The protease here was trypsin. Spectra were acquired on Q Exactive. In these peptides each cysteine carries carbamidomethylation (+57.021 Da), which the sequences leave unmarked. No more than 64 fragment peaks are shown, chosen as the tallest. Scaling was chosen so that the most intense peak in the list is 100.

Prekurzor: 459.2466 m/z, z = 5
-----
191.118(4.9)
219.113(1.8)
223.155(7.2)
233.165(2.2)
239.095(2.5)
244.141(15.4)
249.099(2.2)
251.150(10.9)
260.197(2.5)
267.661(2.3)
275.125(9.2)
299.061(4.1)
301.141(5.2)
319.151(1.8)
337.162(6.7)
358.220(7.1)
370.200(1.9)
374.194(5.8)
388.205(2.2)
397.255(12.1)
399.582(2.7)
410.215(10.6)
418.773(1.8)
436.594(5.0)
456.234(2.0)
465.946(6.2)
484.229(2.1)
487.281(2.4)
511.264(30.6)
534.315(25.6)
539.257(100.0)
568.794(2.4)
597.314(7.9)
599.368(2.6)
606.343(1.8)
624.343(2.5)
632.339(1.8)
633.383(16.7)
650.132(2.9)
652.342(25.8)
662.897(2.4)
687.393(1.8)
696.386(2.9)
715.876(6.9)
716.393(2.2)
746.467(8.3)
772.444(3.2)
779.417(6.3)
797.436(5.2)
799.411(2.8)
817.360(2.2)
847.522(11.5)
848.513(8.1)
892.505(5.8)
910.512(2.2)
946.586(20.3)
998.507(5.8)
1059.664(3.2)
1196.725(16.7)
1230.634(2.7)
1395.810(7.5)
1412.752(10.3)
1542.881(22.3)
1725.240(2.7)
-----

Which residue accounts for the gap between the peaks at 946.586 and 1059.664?
A residue mass of 113.084, that of leucine or isoleucine (L/I), matches the observed gap of 113.078.

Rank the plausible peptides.
RSPS[+79.9663]ELFAQHIVTIVHHIK
Certainty: 85%
Lower-ranked matches: RS[+79.9663]PSELFAQHIVTIVHHIK (prob. 15%)
These differ only in where the modification sits.

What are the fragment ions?
int(FA-CO) at 191.118 | int(FA) at 219.113 | int(HI-CO) at 223.155 | b2 at 244.141 | int(HI) at 251.150 | y2 at 260.197 | y4^2+ at 267.661 | int(HH) at 275.125 | int(AQH) at 337.162 | int(VHH) at 374.194 | y3 at 397.255 | y10^3+ at 399.582 | b4-H3PO4 at 410.215 | y12^3+ at 465.946 | int(FAQH) at 484.229 | int(IVHH) at 487.281 | y4 at 534.315 | b5-H3PO4 at 539.257 | y5 at 633.383 | b6-H3PO4 at 652.342 | y11^2+ at 662.897 | y6 at 746.467 | b7-H3PO4 at 799.411 | y7 at 847.522 | y8 at 946.586 | b9-H3PO4 at 998.507 | y9 at 1059.664 | y10 at 1196.725 | y12 at 1395.810 | y13 at 1542.881